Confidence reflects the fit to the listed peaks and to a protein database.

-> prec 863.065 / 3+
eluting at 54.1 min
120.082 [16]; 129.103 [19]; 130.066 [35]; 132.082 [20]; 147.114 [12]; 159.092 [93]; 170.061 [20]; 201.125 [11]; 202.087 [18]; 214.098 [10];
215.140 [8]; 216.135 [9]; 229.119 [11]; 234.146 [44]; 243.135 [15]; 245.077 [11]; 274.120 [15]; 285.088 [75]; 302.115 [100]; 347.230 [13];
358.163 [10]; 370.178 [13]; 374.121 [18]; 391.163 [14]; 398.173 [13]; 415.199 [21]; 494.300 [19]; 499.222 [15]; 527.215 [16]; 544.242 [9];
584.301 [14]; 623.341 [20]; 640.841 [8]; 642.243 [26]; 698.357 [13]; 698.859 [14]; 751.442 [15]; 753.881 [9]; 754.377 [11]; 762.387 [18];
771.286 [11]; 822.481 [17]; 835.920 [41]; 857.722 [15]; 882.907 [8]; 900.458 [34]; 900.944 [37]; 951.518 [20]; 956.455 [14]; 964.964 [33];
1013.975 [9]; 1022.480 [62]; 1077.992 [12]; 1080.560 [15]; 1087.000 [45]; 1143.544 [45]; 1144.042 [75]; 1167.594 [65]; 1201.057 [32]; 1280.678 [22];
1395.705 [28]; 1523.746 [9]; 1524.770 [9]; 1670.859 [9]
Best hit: WDLEDEEFQDISEEAKEFISK [very high, 99%]
Chemical formula: C115H167N25O43 | Calculated monoisotopic mass: 2586.1650 Da | Backbone bonds with an ion: 19 of 20 | Source protein: Myosin light chain kinase family member 4 (MYLK4, Q86YV6) | Location: 320-340 | Species: Homo sapiens | Observed mass: 2586.173 Da
Annotation:
147.114  y1
234.146  y2
347.230  y3
494.300  y4
623.341  y5
751.442  y6
822.481  y7
951.518  y8
1080.560  y9
1167.594  y10
584.301  y10(2+)
1280.678  y11
640.841  y11(2+)
1395.705  y12
698.357  y12(2+)
762.387  y13(2+)
835.920  y14(2+)
964.964  y16(2+)
1022.480  y17(2+)
1087.000  y18(2+)
1143.544  y19(2+)
1201.057  y20(2+)
302.115  b2
415.199  b3
544.242  b4
129.103  y1-H2O
216.135  y2-H2O
956.455  y16-NH3(2+)
1077.992  y18-H2O(2+)
274.120  a2
201.125  IS internal
215.140  LE-CO internal
229.119  DL internal
243.135  LE internal
245.077  ED internal
358.163  DLE internal
374.121  EDE internal
391.163  FQD internal
120.082  imm(F)
159.092  imm(W)
698.859  y12(2+) isotope
1144.042  y19(2+) isotope

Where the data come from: This sample is of Homo sapiens origin. Protein digestion was performed with trypsin. Fragmentation by HCD.